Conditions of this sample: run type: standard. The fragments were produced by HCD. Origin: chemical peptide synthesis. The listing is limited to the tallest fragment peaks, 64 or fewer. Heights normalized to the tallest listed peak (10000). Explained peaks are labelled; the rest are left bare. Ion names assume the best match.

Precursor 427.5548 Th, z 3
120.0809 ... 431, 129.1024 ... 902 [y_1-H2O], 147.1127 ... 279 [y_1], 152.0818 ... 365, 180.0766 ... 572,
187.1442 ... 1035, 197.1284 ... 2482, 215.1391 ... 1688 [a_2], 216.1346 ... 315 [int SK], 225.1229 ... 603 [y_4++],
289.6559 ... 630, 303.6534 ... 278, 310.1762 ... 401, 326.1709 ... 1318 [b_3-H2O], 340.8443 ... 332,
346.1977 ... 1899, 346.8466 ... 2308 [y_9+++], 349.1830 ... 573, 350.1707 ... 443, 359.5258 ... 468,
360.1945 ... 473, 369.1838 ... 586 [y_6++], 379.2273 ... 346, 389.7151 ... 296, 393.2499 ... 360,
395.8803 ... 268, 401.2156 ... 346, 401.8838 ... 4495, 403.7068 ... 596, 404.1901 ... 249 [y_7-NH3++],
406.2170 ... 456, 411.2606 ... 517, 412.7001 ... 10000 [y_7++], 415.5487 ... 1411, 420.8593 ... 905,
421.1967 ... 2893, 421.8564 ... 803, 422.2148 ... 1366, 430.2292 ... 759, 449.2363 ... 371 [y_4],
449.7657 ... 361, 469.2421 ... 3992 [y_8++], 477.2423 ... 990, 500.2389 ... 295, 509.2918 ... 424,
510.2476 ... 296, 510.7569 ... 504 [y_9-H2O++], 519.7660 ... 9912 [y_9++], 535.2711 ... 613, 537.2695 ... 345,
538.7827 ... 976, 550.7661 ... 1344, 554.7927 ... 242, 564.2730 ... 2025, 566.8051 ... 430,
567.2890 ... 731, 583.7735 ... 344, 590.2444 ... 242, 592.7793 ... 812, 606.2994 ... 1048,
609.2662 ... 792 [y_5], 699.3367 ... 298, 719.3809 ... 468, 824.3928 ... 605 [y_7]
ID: EITISKC[Carbamidomethyl]SNTK - almost certain, 99%
Intensity explained: 47%
Bonds covered: 7 of 10
Order not fixed by the main ion series: E1-I2, S8-T10
Probably mixed in: SSRQFISQSSR (3+), giving y_3 = 349.1830, y_4 = 477.2423, y_5 = 564.2730, b_5 = 606.2994, b_6 = 719.3809